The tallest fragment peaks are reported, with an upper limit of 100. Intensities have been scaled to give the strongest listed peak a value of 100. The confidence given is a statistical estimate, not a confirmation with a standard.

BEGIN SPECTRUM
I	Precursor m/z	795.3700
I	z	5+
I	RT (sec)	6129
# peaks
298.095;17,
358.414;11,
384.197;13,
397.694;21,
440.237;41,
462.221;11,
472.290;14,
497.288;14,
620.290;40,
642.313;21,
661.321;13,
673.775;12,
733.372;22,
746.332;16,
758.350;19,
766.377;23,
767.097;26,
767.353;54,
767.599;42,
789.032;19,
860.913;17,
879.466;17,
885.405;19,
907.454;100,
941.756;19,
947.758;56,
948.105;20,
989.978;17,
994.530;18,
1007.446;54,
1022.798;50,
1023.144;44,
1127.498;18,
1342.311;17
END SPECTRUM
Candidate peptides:
1. FVIHC(+57.02)HIPQWGSDKC(+57.02)EEQ(+0.98)LEETIKNC(+57.02)LSAAEDK (confidence 0.65)
2. FVIHC(+57.02)HIPQ(+0.98)WGSDKC(+57.02)EEQLEETIKNC(+57.02)LSAAEDK (confidence 0.15)
3. FVIHC(+57.02)HIPQWGSDKC(+57.02)EEQLEETIKNC(+57.02)LSAAEDK selected as M+1 (confidence 0.10)
Protein match: Core histone macro-H2A.2 (MACROH2A2, Q9P0M6); Protein positions: 272-304; Measured neutral mass: 3971.814 Da
Peak assignments (first sequence):
462.221 y4
620.290 y6
733.372 y7
1007.446 y9
860.913 y15(2+)
989.978 y17(2+)
947.758 y24(3+)
1022.798 y26(3+)
497.288 b4
397.694 b6(2+)
907.454 b7
879.466 a7
298.095 int. HC(+57.02)

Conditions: organism=Homo sapiens. Digest: trypsin. Ions fragmented via HCD.